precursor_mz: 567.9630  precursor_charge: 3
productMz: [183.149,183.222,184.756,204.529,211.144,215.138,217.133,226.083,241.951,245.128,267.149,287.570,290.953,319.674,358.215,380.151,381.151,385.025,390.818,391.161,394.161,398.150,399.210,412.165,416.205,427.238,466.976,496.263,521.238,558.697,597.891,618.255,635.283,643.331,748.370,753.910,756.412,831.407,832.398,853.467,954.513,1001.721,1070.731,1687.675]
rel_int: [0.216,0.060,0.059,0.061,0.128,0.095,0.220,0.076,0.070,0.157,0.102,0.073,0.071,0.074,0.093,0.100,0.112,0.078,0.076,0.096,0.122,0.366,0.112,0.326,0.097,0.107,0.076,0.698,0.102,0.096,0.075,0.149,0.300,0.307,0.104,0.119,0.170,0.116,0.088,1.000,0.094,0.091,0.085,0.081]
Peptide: PFFENLTPLFPHSR (99%)
Molecular formula: C82H116N20O20
Bonds covered: 9 of 13
Protein's organism: Chlorobaculum tepidum
Observed mass: 1700.867 Da
Matched peaks:
int(PL-CO): 183.149
int(PL): 211.144
int(LT): 215.138
a2: 217.133
b2: 245.128
int(PLF): 358.215
int(FEN): 391.161
y3: 399.210
y7++: 427.238
y4: 496.263
b4: 521.238
b5-NH3: 618.255
b5: 635.283
y5: 643.331
b6: 748.370
y6: 756.412
b7-H2O: 831.407
b7-NH3: 832.398
y7: 853.467
y8: 954.513

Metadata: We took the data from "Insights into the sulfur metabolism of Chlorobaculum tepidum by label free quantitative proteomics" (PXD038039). Taxonomy: Chlorobaculum tepidum TLS. Conditions of this sample: material: whole cell lysate; time: 40 hours post incubation. The protease used was trypsin. Fragmentation: HCD.